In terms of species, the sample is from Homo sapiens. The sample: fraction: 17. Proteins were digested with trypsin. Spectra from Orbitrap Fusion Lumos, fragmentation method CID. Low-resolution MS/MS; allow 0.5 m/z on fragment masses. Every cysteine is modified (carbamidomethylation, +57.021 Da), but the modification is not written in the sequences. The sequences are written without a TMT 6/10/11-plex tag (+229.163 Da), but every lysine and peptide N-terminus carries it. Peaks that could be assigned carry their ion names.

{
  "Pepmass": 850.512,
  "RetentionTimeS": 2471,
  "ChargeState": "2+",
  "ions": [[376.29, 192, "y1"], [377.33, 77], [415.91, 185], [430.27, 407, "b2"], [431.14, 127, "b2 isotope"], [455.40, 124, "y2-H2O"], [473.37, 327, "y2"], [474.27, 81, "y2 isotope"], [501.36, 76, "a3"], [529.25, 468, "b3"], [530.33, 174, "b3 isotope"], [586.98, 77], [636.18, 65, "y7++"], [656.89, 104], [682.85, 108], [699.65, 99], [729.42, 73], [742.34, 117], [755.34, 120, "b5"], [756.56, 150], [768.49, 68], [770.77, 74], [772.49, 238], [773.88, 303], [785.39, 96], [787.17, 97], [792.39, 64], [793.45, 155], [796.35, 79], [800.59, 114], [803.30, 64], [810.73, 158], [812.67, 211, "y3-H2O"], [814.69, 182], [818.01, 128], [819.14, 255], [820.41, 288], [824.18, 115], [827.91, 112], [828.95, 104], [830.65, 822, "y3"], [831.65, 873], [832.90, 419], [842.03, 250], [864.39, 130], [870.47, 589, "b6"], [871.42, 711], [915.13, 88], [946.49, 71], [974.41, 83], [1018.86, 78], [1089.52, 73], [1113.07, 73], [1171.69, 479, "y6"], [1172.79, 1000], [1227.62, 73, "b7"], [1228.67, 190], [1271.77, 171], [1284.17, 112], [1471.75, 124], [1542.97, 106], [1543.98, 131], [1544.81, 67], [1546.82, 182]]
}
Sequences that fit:
* AEVPEDKPK - 0.99
PTMs: only the fixed ones
Formula: C68[13C]12H133N14[15N]3O22
Monoisotopic mass: 1699.0125 Da
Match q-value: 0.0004
Protein: Heat shock 70 kDa protein 4L (HSPA4L, O95757)
Residues: 793-801
Organism: Homo sapiens
Measured neutral mass: 1699.009 Da
Order taken from the database: A1-E2, P4-E5